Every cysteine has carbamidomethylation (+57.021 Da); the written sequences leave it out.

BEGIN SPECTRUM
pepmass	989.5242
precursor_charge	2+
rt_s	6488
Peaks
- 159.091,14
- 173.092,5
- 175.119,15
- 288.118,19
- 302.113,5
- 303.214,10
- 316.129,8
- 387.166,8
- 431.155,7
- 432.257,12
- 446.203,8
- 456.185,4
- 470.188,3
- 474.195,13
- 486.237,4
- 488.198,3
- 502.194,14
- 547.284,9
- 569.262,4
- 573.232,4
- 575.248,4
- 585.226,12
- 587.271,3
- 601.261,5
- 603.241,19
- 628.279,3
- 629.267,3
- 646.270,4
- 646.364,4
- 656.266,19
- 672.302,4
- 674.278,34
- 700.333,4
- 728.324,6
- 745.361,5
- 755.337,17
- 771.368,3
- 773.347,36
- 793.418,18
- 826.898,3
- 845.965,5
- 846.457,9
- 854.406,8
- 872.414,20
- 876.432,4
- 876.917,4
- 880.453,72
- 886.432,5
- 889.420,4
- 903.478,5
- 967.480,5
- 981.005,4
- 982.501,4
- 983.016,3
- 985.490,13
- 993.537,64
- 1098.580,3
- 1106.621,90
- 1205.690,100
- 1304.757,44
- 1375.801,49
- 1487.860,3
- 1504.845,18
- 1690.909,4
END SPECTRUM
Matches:
1) TADWEAVVLISFVDEKR | 90%
Modified residues: none; Monoisotopic mass: 1977.0207 Da; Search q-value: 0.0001; Protein match: 5'-3' exoribonuclease 1 (XRN1, P22147); Location: 635-651; Protein's organism: Saccharomyces cerevisiae
Fragment ions: 1205.690 y10, 1106.621 y9, 880.453 y7, 993.537 y8, 1375.801 y12, 1304.757 y11, 773.347 b7, 674.278 b6, 872.414 b8, 603.241 b5, 656.266 b6-18, 288.118 b3, 1504.845 y13, 793.418 y6, 755.337 b7-18, 175.119 y1, 502.194 ADWE internal, 159.091 imm W, 474.195 b4, 985.490 b9, 432.257 y3, 585.226 b5-18, 303.214 y2, 547.284 y4, 387.166 WEA internal, 854.406 b8-18, 446.203 a4, 316.129 WE internal, 431.155 DWE internal, 845.965 y14^2+, 967.480 b9-18, 903.478 y15^2+, 302.113 DW internal, 173.092 b2, 486.237 WEAV internal, 1690.909 y14, 575.248 a5, 981.005 precursor-17^2+, 456.185 b4-18, 1098.580 b10

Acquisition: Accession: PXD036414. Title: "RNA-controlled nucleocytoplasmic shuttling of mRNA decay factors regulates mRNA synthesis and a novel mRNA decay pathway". Sample organism: Saccharomyces cerevisiae. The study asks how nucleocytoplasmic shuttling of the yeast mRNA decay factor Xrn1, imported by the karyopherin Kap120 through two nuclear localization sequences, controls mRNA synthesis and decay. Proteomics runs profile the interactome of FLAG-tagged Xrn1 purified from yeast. The sample: treatment: anti-FLAG pull-down (bait Xrn1-FLAG); extract: SDS-PAGE in-gel tryptic digest. The digestion used trypsin. These are HCD spectra acquired on Q Exactive.